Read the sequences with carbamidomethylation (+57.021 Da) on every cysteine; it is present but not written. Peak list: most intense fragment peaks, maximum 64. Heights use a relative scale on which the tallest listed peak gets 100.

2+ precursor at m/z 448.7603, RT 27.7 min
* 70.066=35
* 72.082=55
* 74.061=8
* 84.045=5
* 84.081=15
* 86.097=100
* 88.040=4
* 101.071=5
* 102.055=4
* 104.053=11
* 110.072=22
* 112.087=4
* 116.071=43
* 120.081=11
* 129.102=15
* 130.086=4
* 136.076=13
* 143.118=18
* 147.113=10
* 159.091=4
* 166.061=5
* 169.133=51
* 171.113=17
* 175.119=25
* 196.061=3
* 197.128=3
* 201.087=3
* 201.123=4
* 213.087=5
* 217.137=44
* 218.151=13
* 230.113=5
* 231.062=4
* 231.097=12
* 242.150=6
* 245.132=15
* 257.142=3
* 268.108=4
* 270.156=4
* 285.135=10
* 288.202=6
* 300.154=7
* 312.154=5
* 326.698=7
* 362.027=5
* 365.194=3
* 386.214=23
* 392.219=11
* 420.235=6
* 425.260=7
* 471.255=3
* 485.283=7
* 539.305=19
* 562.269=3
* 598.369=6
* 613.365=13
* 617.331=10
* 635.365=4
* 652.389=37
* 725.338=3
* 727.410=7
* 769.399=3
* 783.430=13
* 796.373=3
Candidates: {"LMLNHIR": "99%"}
PTMs: none
Formula: C39H69N13O9S
Calculated monoisotopic mass: 895.5062 Da
Error: -0.2 ppm
Intensity explained: 40%
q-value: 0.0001
From protein: Ferritin (MXAN_5416, Q1D1B0)
Protein positions: 58-64
Organism: Myxococcus xanthus
Neutral mass: 895.506 Da
Peak identities: 86.10 imm L/I | 104.05 imm M | 110.07 imm H | 112.09 imm R-NH3 | 175.12 y1 | 217.14 a2 | 245.13 b2 | 270.16 y4²⁺ | 288.20 y2 | 326.70 y5²⁺ | 365.19 int(LNH) | 392.22 y6²⁺ | 425.26 y3 | 539.31 y4 | 635.37 y5-NH3 | 652.39 y5 | 783.43 y6

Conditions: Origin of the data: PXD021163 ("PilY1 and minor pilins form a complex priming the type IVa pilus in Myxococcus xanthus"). Sampled organism(s): Myxococcus xanthus DK 1622. Recorded for this sample: strain: DK1622 derivative. Proteolysis was carried out with trypsin. The instrument was Q Exactive.